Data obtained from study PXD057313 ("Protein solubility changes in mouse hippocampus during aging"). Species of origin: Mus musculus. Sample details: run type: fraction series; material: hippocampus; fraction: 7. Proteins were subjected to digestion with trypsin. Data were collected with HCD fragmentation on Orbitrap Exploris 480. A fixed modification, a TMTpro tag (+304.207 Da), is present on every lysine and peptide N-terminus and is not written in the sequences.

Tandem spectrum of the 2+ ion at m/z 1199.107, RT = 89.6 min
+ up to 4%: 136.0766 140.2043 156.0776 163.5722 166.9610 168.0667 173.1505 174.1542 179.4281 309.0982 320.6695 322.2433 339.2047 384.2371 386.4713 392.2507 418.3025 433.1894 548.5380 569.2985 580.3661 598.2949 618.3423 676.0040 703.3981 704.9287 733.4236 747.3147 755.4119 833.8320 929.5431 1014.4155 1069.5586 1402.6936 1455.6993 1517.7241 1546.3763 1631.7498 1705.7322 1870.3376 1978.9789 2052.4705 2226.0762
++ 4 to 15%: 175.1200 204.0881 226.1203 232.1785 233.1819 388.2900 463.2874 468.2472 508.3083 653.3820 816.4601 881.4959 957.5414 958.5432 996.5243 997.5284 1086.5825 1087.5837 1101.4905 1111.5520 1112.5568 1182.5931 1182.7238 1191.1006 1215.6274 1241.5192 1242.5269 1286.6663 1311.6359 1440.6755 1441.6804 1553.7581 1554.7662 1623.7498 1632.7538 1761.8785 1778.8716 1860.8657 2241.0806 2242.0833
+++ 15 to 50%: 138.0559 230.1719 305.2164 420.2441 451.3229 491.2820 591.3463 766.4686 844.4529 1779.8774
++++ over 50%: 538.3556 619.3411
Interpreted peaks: y1+ +K 451.3229; y2+ +S 538.3556; y3+ +D 653.3820; y4+ +L 766.4686; y5+ +D 881.4959; y6+ +D 996.5243; y7+ +D 1111.5520; y8+ +A 1182.5931; y9+ +E 1311.6359; y10+ +E 1440.6755; y11+ +L 1553.7581; y13+ +PQ 1778.8716; b1+ +D 420.2441; b2+ +A 491.2820; b3+ +Q 619.3411; b5+ +PQ 844.4529; b6+ +L 957.5414; b7+ +E 1086.5825; b8+ +E 1215.6274; b9+ +A 1286.6663; b12+ +DDD 1631.7498; b7-NH3+ 1069.5586; a1+ 392.2507; a2+ 463.2874; a3+ 591.3463; a5+ 816.4601; a6+ 929.5431; QP internal 226.1203; PQL internal 339.2047; PQLE internal 468.2472; intact tag 305.2164; b7+ M+1 1087.5837; y7+ M+1 1112.5568; y11+ M+1 1554.7662
Matches: {"DAQPQLEEADDDLDSK": "confident"}
Mods: only the fixed ones | Matched intensity: 61% | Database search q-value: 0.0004